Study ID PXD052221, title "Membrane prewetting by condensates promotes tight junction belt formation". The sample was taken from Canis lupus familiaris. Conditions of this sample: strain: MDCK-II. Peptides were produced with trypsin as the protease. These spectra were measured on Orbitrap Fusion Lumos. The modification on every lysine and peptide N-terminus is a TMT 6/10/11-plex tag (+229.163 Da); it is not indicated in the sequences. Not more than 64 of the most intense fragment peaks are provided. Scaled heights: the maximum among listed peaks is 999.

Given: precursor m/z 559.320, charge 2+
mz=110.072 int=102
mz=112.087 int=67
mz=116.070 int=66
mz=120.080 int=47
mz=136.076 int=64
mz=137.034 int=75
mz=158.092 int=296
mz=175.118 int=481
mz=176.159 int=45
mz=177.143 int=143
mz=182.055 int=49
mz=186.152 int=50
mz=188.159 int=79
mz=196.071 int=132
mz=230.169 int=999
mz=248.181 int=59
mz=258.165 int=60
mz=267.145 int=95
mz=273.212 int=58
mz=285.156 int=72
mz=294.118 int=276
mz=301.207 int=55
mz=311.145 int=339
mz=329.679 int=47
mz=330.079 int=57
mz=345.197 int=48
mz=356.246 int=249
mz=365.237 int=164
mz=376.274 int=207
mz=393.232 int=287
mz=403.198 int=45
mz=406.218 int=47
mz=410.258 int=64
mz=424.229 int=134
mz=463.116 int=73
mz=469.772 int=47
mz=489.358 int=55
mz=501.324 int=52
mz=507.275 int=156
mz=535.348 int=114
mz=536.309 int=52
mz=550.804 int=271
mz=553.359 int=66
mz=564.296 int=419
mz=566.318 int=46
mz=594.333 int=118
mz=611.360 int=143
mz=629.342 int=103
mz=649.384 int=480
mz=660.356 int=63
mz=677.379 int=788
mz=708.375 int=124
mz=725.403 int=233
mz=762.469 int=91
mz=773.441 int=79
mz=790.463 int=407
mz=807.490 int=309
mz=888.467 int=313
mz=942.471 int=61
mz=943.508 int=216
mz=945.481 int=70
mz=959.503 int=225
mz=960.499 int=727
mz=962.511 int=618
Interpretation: YNGLIH(ox)R 0.90
Chemical formula: C47[13C]4H81N14[15N]O13
Monoisotopic mass: 1116.6243 Da
Cleavages seen: 6 of 6
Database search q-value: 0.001
Neutral mass: 1116.625 Da
Residues whose order the peaks leave open: none
Marked peaks:
mz=110.072 int=102 immonium H
mz=112.087 int=67 immonium R-NH3
mz=116.070 int=66 ?
mz=120.080 int=47 ?
mz=136.076 int=64 immonium Y
mz=137.034 int=75 ?
mz=158.092 int=296 y_1-NH3
mz=175.118 int=481 y_1
mz=176.159 int=45 ?
mz=177.143 int=143 ?
mz=182.055 int=49 ?
mz=186.152 int=50 ?
mz=188.159 int=79 ?
mz=196.071 int=132 ?
mz=230.169 int=999 tag ion
mz=248.181 int=59 ?
mz=258.165 int=60 ?
mz=267.145 int=95 int IH(ox)
mz=273.212 int=58 ?
mz=285.156 int=72 int NGL
mz=294.118 int=276 ?
mz=301.207 int=55 ?
mz=311.145 int=339 y_2-NH3
mz=329.679 int=47 ?
mz=330.079 int=57 ?
mz=345.197 int=48 ?
mz=356.246 int=249 ?
mz=365.237 int=164 a_1
mz=376.274 int=207 ?
mz=393.232 int=287 b_1
mz=403.198 int=45 ?
mz=406.218 int=47 ?
mz=410.258 int=64 ?
mz=424.229 int=134 y_3-NH3
mz=463.116 int=73 ?
mz=469.772 int=47 ?
mz=489.358 int=55 ?
mz=501.324 int=52 ?
mz=507.275 int=156 b_2
mz=535.348 int=114 ?
mz=536.309 int=52 ?
mz=550.804 int=271 parent-NH3++
mz=553.359 int=66 ?
mz=564.296 int=419 b_3
mz=566.318 int=46 ?
mz=594.333 int=118 y_5-NH3
mz=611.360 int=143 y_5
mz=629.342 int=103 ?
mz=649.384 int=480 a_4
mz=660.356 int=63 b_4-NH3
mz=677.379 int=788 b_4
mz=708.375 int=124 y_6-NH3
mz=725.403 int=233 y_6
mz=762.469 int=91 a_5
mz=773.441 int=79 b_5-NH3
mz=790.463 int=407 b_5
mz=807.490 int=309 ?
mz=888.467 int=313 ?
mz=942.471 int=61 ?
mz=943.508 int=216 b_6
mz=945.481 int=70 ?
mz=959.503 int=225 ?
mz=960.499 int=727 ?
mz=962.511 int=618 ?